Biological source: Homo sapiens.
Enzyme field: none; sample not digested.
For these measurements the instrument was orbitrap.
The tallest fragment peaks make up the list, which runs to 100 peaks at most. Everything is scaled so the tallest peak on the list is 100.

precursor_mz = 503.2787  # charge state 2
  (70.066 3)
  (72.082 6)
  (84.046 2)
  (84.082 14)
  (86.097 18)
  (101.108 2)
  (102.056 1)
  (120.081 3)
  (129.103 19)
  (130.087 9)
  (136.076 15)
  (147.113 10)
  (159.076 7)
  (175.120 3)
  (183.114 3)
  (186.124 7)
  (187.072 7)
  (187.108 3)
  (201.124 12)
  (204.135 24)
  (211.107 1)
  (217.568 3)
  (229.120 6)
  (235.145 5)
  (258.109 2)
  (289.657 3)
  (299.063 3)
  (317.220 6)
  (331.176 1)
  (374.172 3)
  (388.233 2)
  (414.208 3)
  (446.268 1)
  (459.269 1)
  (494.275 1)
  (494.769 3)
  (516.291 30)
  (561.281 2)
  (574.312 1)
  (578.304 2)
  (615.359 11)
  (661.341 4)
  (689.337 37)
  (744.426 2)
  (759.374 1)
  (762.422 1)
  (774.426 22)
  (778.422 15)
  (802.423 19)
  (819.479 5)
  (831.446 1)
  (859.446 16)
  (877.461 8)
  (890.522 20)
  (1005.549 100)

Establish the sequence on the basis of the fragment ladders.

With m/z 503.2787 and charge 2+, the precursor has a neutral mass of 1004.543 Da.

y ladder (C-terminus first), start = water + proton (19.018):
y1 147.113: +128.095 = K
y2 204.135: +57.022 = G
y3 317.220: +113.085 = L/I
y? 819.479: +502.259 = a gap of unknown composition
y? 890.522: +71.043 = A
Final y -> MH+: 115.03 = D

b ladder, read from the N-terminal end, beginning with a proton (1.007):
b? 187.072: +186.065 = possibly W, or A + D, or E + G
b? 258.109: +71.037 = A
b? 414.208: +156.099 = R
b? 561.281: +147.073 = F
b? 689.337: +128.056 = Q
b? 802.423: +113.086 = L/I
b? 859.446: +57.023 = G
Step from the final b ion to the whole peptide (MH+ - H2O): 128.09 = K

Matched peptide: DAARFQIGK. Calculated mass: 1004.540 Da. The masses do not tell L from I, so that choice is not read from the ladders.

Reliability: almost certain
Peak labels: 84.046 -> immonium Q-NH3, 84.082 -> immonium K-NH3, 86.097 -> immonium L/I, 101.108 -> immonium K, 120.081 -> immonium F, 129.103 -> y1-H2O, 130.087 -> y1-NH3, 147.113 -> y1, 159.076 -> a2, 186.124 -> y2-H2O, 187.072 -> b2, 187.108 -> y2-NH3, 204.135 -> y2, 258.109 -> b3, 317.220 -> y3, 414.208 -> b4, 494.275 -> prec-H2O 2+, 494.769 -> prec-NH3 2+, 561.281 -> b5, 661.341 -> a6, 689.337 -> b6, 774.426 -> a7, 802.423 -> b7, 819.479 -> y7, 831.446 -> a8, 859.446 -> b8, 890.522 -> y8, 1005.549 -> prec